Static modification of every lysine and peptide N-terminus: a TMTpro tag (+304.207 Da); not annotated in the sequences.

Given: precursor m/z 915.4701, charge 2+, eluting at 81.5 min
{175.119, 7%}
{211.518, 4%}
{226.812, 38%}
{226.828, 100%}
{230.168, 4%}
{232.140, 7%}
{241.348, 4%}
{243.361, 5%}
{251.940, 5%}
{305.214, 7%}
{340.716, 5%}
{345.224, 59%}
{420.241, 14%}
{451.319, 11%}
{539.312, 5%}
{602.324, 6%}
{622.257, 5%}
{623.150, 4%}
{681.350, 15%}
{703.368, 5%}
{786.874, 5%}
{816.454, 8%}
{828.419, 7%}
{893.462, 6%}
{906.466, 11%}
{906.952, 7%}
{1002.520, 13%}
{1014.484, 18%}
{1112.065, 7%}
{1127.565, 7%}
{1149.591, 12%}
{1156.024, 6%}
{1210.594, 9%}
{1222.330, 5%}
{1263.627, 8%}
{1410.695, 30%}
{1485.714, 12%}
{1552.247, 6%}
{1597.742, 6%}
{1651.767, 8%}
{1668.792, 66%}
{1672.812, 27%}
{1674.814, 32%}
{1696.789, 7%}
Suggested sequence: DFNFGEITAADIGR - 99%
Theoretical neutral mass: 1828.9280 Da
Error: -1.3 ppm
Matched intensity: 42%
Bonds covered: 10 of 13
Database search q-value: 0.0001
Precursor neutral mass: 1828.926 Da
Residues the ladder does not order: G5-E6, A9-D11
Marked peaks: y1+ at 175.119, y2+ at 232.140, tag ion at 305.214, y3+ at 345.224, b1+ at 420.241, a2+ at 539.312, y6+ at 602.324, b3+ at 681.350, y7+ at 703.368, y8+ at 816.454, b4+ at 828.419, prec-H2O++ at 906.466, prec-NH3++ at 906.952, y10+ at 1002.520, b6+ at 1014.484, b7+ at 1127.565, y11+ at 1149.591, b8-H2O+ at 1210.594, y12+ at 1263.627, y13+ at 1410.695, b11+ at 1485.714

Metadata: Cleaved with trypsin. These spectra were measured on Orbitrap Fusion Lumos.